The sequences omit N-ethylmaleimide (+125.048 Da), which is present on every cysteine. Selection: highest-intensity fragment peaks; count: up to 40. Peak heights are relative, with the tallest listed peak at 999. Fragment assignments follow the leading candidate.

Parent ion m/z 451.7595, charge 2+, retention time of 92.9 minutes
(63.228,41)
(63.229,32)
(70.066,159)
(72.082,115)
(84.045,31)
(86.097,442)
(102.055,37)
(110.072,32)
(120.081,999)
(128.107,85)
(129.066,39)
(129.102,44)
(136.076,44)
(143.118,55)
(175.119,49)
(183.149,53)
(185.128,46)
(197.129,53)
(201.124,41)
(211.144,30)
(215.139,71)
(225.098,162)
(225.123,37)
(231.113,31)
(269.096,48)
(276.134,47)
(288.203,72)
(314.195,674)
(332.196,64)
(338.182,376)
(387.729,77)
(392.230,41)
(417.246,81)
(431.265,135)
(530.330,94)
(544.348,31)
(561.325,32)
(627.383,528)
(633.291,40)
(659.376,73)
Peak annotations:
  70.066 imm(P)
  86.097 imm(L/I)
  120.081 imm(F)
  129.066 b2
  175.119 y1
  183.149 int(PL-CO)
  211.144 int(PL)
  276.134 b3
  288.203 y2
  314.195 y5++
  387.729 y6++
  417.246 y3
  530.330 y4
  627.383 y5
Peptide: AGFPLQ[Deamidated]LR
Confidence: 0.99
Modified residues: deamidation on Q6; Chemical formula: C42H67N11O11; Calculated mass: 901.5022 Da; Intensity explained: 65%; Bond coverage: 6 of 7; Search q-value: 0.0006; Neutral mass: 901.504 Da

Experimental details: Organism: Drosophila melanogaster. Recorded for this sample: strain: S2R+; material: cells; silac mix: Hakai knockdown (heavy) vs lacZ control knockdown (light), forward. Peptides were produced with trypsin as the protease. MS2 spectra: HCD, acquired on Q Exactive Plus.